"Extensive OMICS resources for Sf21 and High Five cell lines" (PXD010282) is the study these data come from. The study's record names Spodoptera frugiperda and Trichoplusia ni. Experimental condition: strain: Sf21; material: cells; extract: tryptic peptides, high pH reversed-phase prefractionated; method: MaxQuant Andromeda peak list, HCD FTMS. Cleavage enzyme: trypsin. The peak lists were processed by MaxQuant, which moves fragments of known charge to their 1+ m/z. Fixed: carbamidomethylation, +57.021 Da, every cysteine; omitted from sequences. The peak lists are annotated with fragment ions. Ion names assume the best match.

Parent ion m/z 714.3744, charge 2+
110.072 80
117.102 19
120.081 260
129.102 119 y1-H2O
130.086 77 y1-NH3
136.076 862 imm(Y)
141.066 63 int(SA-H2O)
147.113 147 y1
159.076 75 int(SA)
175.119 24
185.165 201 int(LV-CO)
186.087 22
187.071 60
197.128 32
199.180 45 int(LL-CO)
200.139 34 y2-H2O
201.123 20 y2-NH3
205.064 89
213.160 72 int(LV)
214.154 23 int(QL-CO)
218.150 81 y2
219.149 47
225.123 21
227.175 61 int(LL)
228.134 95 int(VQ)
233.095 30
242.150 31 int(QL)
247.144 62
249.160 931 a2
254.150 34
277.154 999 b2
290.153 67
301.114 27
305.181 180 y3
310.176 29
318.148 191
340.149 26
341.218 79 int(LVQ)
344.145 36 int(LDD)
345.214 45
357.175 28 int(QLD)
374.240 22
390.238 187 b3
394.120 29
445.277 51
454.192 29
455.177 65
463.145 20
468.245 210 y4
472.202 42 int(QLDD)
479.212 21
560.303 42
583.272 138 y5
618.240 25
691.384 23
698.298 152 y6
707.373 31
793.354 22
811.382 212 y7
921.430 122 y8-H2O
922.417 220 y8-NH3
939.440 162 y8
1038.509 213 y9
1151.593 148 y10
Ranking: {"YLLVQLDDYSAK": 0.99}
Modified residues: none
Monoisotopic mass: 1426.7344 Da
Mass error: -0.1 ppm
Matched intensity: 80%
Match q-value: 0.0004